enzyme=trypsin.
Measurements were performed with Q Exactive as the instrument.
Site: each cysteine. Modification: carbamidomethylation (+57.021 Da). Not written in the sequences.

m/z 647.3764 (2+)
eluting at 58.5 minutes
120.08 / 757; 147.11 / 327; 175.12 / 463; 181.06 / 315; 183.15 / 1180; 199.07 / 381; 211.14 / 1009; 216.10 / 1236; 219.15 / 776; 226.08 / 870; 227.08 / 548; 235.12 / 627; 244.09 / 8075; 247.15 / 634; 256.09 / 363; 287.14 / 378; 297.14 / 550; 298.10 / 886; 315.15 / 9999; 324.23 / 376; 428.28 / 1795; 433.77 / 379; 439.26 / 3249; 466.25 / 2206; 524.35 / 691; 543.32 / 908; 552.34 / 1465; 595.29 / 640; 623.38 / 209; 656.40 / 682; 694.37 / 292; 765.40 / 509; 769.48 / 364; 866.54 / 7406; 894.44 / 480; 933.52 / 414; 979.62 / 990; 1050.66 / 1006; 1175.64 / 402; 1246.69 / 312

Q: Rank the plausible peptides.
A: NEALPIIDLPAK (99%)

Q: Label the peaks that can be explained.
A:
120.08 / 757 ?; 147.11 / 327 y1; 175.12 / 463 ?; 181.06 / 315 ?; 183.15 / 1180 LP-28 internal; 199.07 / 381 ?; 211.14 / 1009 LP internal; 216.10 / 1236 a2; 219.15 / 776 ?; 226.08 / 870 b2-18; 227.08 / 548 ?; 235.12 / 627 ?; 244.09 / 8075 b2; 247.15 / 634 ?; 256.09 / 363 ?; 287.14 / 378 a3; 297.14 / 550 ?; 298.10 / 886 b3-17; 315.15 / 9999 ?; 324.23 / 376 LPI internal; 428.28 / 1795 ?; 433.77 / 379 y8^2+; 439.26 / 3249 PIID internal; 466.25 / 2206 ?; 524.35 / 691 ?; 543.32 / 908 y5; 552.34 / 1465 PIIDL internal; 595.29 / 640 ?; 623.38 / 209 ?; 656.40 / 682 y6; 694.37 / 292 ?; 765.40 / 509 ?; 769.48 / 364 y7; 866.54 / 7406 y8; 894.44 / 480 ?; 933.52 / 414 ?; 979.62 / 990 y9; 1050.66 / 1006 y10; 1175.64 / 402 ?; 1246.69 / 312 ?
Further peaks fit a co-eluting peptide: VFLPHPEILEAVEPGHR, charge 3, m/z 647.35; its peaks: y1 175.12, b2 247.15, y4 466.25, y5 595.29, y7 765.40, y8 894.44, b8 933.52, b10 1175.64, b11 1246.69